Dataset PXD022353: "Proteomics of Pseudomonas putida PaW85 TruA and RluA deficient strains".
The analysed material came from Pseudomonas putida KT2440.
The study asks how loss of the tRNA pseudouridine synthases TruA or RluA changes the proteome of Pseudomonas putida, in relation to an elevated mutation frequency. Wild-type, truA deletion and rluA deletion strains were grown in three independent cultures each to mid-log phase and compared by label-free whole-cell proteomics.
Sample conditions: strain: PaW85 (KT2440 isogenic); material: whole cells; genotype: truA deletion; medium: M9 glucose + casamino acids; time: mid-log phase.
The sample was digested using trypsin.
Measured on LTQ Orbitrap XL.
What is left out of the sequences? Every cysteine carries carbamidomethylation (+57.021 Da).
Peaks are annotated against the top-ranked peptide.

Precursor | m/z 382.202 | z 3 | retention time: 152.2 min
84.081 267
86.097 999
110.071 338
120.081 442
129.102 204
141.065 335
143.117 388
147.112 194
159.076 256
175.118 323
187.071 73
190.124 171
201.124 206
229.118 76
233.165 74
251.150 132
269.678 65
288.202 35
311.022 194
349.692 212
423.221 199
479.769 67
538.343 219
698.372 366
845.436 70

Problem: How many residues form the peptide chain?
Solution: 9 residues.

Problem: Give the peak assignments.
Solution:
175.12  y1 +R
288.20  y2 +L
538.34  y4 +HL
269.68  y4^2+
698.37  y5 +C
349.69  y5^2+
845.44  y6 +F
423.22  y6^2+
479.77  y7^2+ +L
187.07  b2 +AD
159.08  a2
201.12  DL-28 internal
229.12  DL internal
251.15  HL internal
86.10  imm L/I
110.07  imm H
120.08  imm F

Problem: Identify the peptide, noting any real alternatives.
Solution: ADLFCHLLR (confidence 99%)